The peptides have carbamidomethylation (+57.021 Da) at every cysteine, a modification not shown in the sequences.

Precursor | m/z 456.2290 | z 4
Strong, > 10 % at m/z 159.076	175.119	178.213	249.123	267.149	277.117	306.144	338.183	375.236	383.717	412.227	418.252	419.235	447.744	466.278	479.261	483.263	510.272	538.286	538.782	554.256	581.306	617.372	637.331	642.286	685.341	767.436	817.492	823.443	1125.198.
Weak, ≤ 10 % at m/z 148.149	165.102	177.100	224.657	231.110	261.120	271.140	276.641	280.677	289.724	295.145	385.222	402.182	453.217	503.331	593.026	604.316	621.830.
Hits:
#1 TGFFEFQAAK[GG]DKYR - 99%
Modifications: a diglycine remnant of ubiquitin on K10 | Elemental formula: C84H120N22O24 | Calculated mass: 1820.8846 Da | Mass error: +1.3 ppm | Matched intensity: 52% | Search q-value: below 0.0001 | Organism: Homo sapiens | Stretches of unproven order: T1-G2, E5-Q7
Fragment assignments: [(159.08, "b2"), (175.12, "y1"), (249.12, "internal FE-CO"), (267.15, "internal FF-CO"), (271.14, "internal QAA"), (277.12, "internal FE"), (295.15, "internal FF"), (306.14, "b3"), (338.18, "y2"), (385.22, "internal AAK[GG]"), (412.23, "y5++"), (447.74, "y6++"), (453.22, "b4"), (466.28, "y3"), (483.26, "y7++"), (538.29, "y8-H2O++"), (538.78, "y8-NH3++"), (581.31, "y4"), (685.34, "y10++"), (823.44, "y5")]

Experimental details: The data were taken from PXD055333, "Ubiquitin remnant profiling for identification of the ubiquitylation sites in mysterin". The biological material was derived from Homo sapiens. Recorded for this sample: strain: HEK293T; material: cells; extract: K-ε-GG ubiquitin remnant peptide enrichment. Digestion was done with trypsin. Acquired on Orbitrap Fusion Lumos with HCD.